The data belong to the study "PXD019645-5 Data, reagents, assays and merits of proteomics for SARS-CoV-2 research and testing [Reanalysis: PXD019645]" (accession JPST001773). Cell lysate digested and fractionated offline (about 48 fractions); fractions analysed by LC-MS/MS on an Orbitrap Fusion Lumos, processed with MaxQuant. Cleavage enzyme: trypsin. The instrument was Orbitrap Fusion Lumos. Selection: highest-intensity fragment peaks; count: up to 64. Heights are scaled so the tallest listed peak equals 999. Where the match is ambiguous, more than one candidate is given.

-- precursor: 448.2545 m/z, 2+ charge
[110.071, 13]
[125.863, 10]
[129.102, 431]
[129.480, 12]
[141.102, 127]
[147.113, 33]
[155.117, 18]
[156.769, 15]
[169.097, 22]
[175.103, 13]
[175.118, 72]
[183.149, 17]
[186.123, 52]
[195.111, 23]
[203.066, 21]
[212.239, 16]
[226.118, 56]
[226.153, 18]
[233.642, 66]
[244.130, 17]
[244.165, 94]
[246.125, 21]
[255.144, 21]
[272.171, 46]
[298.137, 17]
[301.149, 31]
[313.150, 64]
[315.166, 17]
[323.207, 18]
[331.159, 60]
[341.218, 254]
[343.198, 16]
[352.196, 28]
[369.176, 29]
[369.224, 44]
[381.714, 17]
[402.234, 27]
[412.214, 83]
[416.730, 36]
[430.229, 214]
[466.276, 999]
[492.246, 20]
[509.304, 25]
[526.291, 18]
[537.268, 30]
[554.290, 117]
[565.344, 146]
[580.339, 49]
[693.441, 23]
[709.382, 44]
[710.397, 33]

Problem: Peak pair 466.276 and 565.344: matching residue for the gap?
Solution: Measured gap 99.068 versus residue mass 99.068: a match to valine (V).

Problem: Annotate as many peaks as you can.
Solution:
| m/z | ion |
|---|---|
| 175.118 | y1+ |
| 195.111 | internal PP |
| 203.066 | b2+ |
| 233.642 | y4++ |
| 244.130 | internal DK |
| 255.144 | y2-NH3+ |
| 272.171 | y2+ |
| 313.150 | b3-H2O+ |
| 331.159 | b3+ |
| 343.198 | internal DKV |
| 352.196 | y3-NH3+ |
| 369.224 | y3+ |
| 402.234 | a4+ |
| 412.214 | b4-H2O+ |
| 430.229 | b4+ |
| 466.276 | y4+ |
| 565.344 | y5+ |
| 693.441 | y6+ |

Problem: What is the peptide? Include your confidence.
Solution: SDKVPPPR
Confidence in the match: very high, 99%
Alternative assignments: none close

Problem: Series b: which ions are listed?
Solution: b2, b3 and b4.

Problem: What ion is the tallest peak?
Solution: m/z 466.276 is labelled y4+, which refers to the last 4 residues (PPPR), charge 1+.

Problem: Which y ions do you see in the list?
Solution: y1, y2, y3, y4, y5 and y6.